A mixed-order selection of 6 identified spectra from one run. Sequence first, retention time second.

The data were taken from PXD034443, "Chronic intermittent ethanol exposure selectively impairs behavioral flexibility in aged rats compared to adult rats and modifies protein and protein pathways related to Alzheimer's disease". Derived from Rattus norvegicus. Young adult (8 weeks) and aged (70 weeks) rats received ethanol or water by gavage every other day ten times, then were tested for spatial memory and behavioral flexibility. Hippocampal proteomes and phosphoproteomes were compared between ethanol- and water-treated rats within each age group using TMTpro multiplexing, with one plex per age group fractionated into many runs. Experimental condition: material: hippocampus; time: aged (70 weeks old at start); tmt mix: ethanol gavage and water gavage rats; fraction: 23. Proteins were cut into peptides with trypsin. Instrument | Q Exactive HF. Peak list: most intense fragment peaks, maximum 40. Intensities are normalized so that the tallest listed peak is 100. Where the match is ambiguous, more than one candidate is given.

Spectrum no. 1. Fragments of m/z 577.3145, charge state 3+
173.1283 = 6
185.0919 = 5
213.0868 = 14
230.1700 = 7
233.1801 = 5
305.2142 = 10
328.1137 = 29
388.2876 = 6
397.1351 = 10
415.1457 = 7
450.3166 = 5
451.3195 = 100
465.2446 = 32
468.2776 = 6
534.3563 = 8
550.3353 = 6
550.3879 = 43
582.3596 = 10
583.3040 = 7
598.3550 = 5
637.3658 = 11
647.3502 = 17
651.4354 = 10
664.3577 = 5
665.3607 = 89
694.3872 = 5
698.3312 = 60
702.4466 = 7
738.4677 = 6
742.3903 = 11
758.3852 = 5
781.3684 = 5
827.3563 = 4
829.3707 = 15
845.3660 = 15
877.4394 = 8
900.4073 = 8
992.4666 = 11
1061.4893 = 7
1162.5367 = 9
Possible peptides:
#1 [TMTpro]-C[Carbamidomethyl]LSPDDSTVK[TMTpro] | confident
Peak identities: y1 451.3195, y2 550.3879, y3 651.4354, y4 738.4677, b1 465.2446, b3 665.3607, b5 877.4394, b6 992.4666, b3-H2O 647.3502, b7-H2O 1061.4893, b8-H2O 1162.5367, a2 550.3353, a3 637.3658, internal SP 185.0919, internal PD 213.0868, internal PDD 328.1137, internal SPDD 415.1457, tag ion 305.2142
Elution time: 47.5 minutes

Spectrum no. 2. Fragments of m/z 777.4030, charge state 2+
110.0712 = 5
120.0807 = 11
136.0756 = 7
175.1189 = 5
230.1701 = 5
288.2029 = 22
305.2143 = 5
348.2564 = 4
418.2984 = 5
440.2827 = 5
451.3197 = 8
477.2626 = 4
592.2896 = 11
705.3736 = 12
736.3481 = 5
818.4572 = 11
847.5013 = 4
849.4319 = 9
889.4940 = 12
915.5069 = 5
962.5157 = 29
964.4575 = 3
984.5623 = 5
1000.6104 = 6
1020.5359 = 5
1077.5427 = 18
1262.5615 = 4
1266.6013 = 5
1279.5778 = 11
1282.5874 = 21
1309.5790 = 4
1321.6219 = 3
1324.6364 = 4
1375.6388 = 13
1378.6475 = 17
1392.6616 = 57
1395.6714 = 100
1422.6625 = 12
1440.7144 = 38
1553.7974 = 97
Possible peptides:
#1 [TMTpro]-GDDLLAMMDRL | confident
Peak identities: y2 288.2029, y6 736.3481, y7 849.4319, y8 962.5157, y9 1077.5427, b2 477.2626, b3 592.2896, b4 705.3736, b5 818.4572, b6 889.4940, b7 1020.5359, b9 1266.6013, precursor 1553.7974, tag ion 305.2143
Elution time: 96.0 minutes

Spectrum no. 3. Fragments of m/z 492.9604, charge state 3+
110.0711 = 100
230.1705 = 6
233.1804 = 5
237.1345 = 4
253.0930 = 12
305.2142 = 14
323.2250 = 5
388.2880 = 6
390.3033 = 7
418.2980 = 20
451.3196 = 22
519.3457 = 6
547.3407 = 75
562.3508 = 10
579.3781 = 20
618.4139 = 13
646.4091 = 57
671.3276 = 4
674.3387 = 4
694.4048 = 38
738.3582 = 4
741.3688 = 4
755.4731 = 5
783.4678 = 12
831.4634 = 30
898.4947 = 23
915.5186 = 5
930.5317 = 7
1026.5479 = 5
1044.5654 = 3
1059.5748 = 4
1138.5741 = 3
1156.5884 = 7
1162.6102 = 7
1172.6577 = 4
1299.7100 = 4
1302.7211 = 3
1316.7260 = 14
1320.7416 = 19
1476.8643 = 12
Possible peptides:
#1 [TMTpro]-IEVHDQK[TMTpro] | confident
Peak identities: y1 451.3196, y2 579.3781, y3 694.4048, y4 831.4634, y5 930.5317, y6 1059.5748, b1 418.2980, b2 547.3407, b3 646.4091, b4 783.4678, b5 898.4947, b6 1026.5479, y2-NH3 562.3508, a1 390.3033, a2 519.3457, a3 618.4139, a4 755.4731, precursor 1476.8643, internal VH 237.1345, internal HD 253.0930, imm(H) 110.0711, tag ion 305.2142
Elution time: 32.9 minutes

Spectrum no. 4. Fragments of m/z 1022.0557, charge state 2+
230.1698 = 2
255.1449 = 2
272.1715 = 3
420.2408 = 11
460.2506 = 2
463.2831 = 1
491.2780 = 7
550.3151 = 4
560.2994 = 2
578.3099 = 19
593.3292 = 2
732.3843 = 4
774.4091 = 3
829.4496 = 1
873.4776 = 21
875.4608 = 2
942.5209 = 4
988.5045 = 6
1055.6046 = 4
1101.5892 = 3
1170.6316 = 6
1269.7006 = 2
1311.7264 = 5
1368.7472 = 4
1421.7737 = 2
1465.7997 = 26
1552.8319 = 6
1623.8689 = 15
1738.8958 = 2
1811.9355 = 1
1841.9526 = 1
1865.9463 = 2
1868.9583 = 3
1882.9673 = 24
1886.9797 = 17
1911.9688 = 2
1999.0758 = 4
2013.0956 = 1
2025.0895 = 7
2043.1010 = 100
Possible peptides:
#1 [TMTpro]-DASPGPLIDVSNISTPR | confident
Peak identities: y2 272.1715, y4 460.2506, y7 774.4091, y8 873.4776, y9 988.5045, y10 1101.5892, y12 1311.7264, y13 1368.7472, y14 1465.7997, y15 1552.8319, y16 1623.8689, b1 420.2408, b2 491.2780, b3 578.3099, b5 732.3843, b7 942.5209, b8 1055.6046, b9 1170.6316, b10 1269.7006, y2-NH3 255.1449, b3-H2O 560.2994, a2 463.2831, a3 550.3151, precursor 2043.1010, internal PGPLID 593.3292
Elution time: 74.3 minutes

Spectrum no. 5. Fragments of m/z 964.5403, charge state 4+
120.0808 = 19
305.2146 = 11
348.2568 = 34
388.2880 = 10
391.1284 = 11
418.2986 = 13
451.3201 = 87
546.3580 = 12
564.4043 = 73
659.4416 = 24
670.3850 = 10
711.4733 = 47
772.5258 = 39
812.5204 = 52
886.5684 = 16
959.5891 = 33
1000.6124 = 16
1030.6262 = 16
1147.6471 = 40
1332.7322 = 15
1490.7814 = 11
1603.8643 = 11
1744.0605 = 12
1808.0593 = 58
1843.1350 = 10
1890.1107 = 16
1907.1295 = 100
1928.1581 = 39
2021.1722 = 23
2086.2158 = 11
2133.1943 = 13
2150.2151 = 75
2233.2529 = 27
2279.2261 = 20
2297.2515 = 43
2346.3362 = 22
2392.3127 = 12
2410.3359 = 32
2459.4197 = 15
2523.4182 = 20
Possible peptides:
#1 [TMTpro]-IQLINNM[Oxidation]LDK[TMTpro]VNEM[Oxidation]IIGGGMAFTFLK[TMTpro] | confident
Peak identities: y1 451.3201, y2 564.4043, y3 711.4733, y4 812.5204, y5 959.5891, y6 1030.6262, y10 1332.7322, b1 418.2986, b2 546.3580, b3 659.4416, b4 772.5258, b5 886.5684, b6 1000.6124, b7 1147.6471, b10 1808.0593, b11 1907.1295, b12 2021.1722, b13 2150.2151, b14 2297.2515, b15 2410.3359, b16 2523.4182, b10-CH4SO 1744.0605, b11-CH4SO 1843.1350, b11-NH3 1890.1107, b13-CH4SO 2086.2158, b13-NH3 2133.1943, b14-CH4SO 2233.2529, b14-H2O 2279.2261, b15-CH4SO 2346.3362, b15-H2O 2392.3127, b16-CH4SO 2459.4197, internal NEM[Oxidation] 391.1284, imm(F) 120.0808, tag ion 305.2146
Elution time: 101.3 minutes

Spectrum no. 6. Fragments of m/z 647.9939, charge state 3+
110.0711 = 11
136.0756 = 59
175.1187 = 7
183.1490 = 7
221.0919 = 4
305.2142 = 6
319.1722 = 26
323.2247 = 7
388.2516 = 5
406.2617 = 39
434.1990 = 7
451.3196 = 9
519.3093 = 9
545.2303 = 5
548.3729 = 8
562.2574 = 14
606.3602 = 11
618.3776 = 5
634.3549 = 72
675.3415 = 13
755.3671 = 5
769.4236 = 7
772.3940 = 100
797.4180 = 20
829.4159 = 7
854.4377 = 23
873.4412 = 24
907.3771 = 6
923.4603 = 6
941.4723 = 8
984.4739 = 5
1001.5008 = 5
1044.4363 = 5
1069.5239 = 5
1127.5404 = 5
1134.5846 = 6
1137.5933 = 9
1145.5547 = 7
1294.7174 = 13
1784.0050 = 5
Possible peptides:
#1 [TMTpro]-TPMYGSQTPLQDGSR | confident
Peak identities: y1 175.1187, y3 319.1722, y4 434.1990, y5 562.2574, y6 675.3415, y7 772.3940, y8 873.4412, y9 1001.5008, y11 1145.5547, b1 406.2617, b3 634.3549, b4 797.4180, b5 854.4377, b6 941.4723, b7 1069.5239, y5-NH3 545.2303, y7-NH3 755.3671, y9-NH3 984.4739, y11-H2O 1127.5404, b6-H2O 923.4603, a3 606.3602, a4 769.4236, internal YG 221.0919, imm(Y) 136.0756, tag ion 305.2142
Elution time: 48.4 minutes